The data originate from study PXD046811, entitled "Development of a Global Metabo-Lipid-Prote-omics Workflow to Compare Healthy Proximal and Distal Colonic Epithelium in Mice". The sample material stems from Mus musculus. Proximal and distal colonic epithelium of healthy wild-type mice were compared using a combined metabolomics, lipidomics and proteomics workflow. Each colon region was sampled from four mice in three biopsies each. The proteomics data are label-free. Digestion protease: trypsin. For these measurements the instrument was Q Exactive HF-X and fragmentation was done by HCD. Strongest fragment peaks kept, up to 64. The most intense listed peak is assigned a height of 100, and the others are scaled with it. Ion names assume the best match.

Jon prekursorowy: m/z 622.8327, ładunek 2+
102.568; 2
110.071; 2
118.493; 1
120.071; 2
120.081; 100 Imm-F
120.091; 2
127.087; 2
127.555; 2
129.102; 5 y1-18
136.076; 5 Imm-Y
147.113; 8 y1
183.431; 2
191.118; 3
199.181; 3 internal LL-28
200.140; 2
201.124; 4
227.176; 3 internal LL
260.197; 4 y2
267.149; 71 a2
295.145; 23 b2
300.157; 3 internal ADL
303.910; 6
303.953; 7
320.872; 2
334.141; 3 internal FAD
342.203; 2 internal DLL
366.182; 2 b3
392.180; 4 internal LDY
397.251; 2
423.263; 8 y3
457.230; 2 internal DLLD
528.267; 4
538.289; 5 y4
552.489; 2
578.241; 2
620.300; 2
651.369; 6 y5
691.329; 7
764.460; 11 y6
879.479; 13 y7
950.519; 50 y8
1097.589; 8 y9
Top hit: FFADLLDYIK, probability 99%
Theoretical neutral mass: 1243.6489 Da; Mass error: +1.6 ppm; Intensity explained: 85%; Backbone bonds with an ion: 9 of 9; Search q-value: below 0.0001; Taxon: Mus musculus